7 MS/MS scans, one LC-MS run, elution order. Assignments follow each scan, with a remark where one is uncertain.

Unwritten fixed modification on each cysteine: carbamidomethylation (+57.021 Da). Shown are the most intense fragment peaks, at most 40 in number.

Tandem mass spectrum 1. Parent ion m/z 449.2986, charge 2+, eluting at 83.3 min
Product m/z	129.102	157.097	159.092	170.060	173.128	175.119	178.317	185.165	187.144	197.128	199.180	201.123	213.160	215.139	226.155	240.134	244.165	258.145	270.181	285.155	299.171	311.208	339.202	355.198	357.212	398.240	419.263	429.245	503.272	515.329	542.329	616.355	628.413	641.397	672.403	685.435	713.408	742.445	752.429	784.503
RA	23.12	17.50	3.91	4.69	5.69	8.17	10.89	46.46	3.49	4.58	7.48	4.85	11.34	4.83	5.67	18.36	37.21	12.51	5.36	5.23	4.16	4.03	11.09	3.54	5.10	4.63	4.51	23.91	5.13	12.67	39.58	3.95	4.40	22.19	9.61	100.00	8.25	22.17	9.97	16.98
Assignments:
175.119  y1
185.165  a2
213.160  b2
270.181  b3
285.155  int GIN
398.240  int GINL
515.329  y4
628.413  y5
685.435  y6
784.503  y7
Proposed peptides:
- LVGINLLR: almost certain
Formula: C41H76N12O10

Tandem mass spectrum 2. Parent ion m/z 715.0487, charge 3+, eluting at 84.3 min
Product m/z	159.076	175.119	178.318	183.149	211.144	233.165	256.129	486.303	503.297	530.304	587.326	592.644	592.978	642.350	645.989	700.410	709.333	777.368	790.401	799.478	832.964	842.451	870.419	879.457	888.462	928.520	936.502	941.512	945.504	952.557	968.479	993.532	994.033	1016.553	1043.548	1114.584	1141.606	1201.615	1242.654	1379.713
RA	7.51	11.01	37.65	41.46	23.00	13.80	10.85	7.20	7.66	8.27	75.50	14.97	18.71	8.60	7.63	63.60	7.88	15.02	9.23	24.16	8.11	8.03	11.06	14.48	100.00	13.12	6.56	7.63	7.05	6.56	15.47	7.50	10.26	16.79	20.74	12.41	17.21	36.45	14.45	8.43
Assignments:
175.119  y1
233.165  a2
503.297  b4
530.304  y4
587.326  y5
700.410  y6
799.478  y7
842.451  b7
928.520  y8
941.512  b8
1043.548  y9
1114.584  y10
1201.615  y11
Proposed peptides:
- LFKNPNQVSADEVLGNIQR via the M+1 peak: almost certain
Formula: C93H152N28O30

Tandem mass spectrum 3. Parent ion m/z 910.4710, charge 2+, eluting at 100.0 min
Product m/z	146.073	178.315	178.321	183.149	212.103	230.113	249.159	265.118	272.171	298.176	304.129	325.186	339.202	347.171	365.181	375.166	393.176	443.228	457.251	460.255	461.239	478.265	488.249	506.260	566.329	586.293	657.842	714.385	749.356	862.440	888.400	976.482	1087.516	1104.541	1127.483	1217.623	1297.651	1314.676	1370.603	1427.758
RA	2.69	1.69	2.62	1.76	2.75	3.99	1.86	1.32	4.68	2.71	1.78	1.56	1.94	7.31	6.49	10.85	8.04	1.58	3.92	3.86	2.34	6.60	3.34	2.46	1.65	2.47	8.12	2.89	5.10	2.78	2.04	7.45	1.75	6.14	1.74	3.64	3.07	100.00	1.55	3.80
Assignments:
212.103  b3-18
230.113  b3
265.118  int TY
272.171  y2
339.202  int PLQ
365.181  a4
375.166  b4-18
393.176  b4
457.251  y4
478.265  a5
488.249  b5-18
506.260  b5
566.329  int PLQNL
586.293  y5
657.842  y11^2
714.385  y12^2
749.356  y6
862.440  y7
976.482  y8
1087.516  y9-17
1104.541  y9
1217.623  y10
1297.651  y11-17
1314.676  y11
1427.758  y12
Proposed peptides:
- AGTYIPLQNLYEGQPR: almost certain
Formula: C82H126N22O25

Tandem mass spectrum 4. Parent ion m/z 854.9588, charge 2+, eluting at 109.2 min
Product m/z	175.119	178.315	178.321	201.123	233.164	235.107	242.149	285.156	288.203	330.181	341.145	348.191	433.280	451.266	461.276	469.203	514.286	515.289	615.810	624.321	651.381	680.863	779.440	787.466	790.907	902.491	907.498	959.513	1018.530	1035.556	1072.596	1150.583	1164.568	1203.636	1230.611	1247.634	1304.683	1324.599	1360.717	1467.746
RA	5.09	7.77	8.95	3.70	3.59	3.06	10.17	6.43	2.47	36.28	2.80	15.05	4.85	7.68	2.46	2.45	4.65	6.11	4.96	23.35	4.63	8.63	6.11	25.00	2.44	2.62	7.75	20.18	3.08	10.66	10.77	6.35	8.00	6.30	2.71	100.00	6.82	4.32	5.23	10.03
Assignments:
175.119  y1
201.123  b2
235.107  int SF
288.203  y2
330.181  b3-18
341.145  int PDQ
348.191  b3
433.280  a4
451.266  y3
461.276  b4
469.203  int PDQQ
615.810  y10-17^2
624.321  y10^2
651.381  y5
680.863  y11^2
779.440  y6
907.498  y7
1018.530  y8-17
1035.556  y8
1150.583  y9
1230.611  y10-17
1247.634  y10
1360.717  y11
Proposed peptides:
- LSFLPDQQQTVYLR via the M+1 peak: almost certain
Formula: C78H122N20O23

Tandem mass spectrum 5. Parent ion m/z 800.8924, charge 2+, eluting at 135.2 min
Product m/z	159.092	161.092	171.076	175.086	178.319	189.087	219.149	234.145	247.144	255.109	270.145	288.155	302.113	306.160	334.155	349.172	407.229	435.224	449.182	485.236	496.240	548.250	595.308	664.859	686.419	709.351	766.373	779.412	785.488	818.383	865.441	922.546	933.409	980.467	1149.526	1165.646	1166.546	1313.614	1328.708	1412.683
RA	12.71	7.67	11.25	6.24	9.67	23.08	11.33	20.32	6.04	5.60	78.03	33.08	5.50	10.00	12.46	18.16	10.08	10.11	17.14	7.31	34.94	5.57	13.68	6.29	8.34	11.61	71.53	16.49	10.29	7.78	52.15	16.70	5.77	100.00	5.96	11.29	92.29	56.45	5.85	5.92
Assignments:
159.092  immonium W
161.092  a2
171.076  b2-18
189.087  b2
219.149  int VF-28
234.145  y2
247.144  int VF
270.145  b3-18
288.155  b3
302.113  int WD
306.160  int FW-28
334.155  int FW
349.172  y3
407.229  a4
435.224  b4
449.182  int FWD
496.240  y4
548.250  int VFWD
595.308  y5
709.351  y6
766.373  y7
865.441  y8
980.467  y9
1149.526  y10-17
1166.546  y10
1313.614  y11
1412.683  y12
Proposed peptides:
- TSVFWDVGNVFDSK: highly likely
Formula: C74H105N17O23

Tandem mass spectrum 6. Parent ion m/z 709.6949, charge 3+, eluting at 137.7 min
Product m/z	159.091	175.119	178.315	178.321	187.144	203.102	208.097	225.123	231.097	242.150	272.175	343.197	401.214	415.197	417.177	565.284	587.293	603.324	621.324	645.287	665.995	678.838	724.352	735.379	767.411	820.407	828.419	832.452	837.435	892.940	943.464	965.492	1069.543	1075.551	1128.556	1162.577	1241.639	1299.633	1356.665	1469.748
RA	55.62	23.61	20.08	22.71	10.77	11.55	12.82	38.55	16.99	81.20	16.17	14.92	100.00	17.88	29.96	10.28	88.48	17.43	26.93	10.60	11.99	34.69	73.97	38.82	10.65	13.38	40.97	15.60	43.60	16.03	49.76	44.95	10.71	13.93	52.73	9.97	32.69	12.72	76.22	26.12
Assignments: -
Proposed peptides: no confident match

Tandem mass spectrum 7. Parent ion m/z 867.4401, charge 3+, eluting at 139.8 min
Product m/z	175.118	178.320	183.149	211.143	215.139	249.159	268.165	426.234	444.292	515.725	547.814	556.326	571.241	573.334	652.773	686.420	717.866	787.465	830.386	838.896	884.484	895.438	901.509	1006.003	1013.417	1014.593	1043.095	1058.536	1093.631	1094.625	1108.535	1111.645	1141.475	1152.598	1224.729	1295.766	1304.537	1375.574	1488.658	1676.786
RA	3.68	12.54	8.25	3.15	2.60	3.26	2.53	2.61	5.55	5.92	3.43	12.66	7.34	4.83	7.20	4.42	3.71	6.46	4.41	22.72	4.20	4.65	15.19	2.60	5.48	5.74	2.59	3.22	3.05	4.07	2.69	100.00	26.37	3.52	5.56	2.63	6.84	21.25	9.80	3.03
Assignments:
175.118  y1
183.149  int IP-28
211.143  int IP
215.139  int TI
426.234  int PLNT
444.292  y4
547.814  y10-17^2
556.326  y10^2
571.241  b10^2
573.334  y5
652.773  b11^2
686.420  y6
787.465  y7
884.484  y8-17
901.509  y8
1013.417  b9
1014.593  y9
1093.631  y10-18
1094.625  y10-17
1111.645  y10
1141.475  b10
1224.729  y11
1295.766  y12
1304.537  b11
1375.574  b12
1488.658  b13
Proposed peptides:
- ALMVHCADDQYAIPLNTIEGLVR via the M+1 peak: almost certain
Formula: C113H183N31O35S2

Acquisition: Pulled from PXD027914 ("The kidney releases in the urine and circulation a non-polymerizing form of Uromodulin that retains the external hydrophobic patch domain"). Sample details: organism: Homo sapiens; method: Orbitrap Fusion Lumos, trypsin digest, EThcD. The proteins underwent trypsin digestion. How were the ions fragmented? By HCD.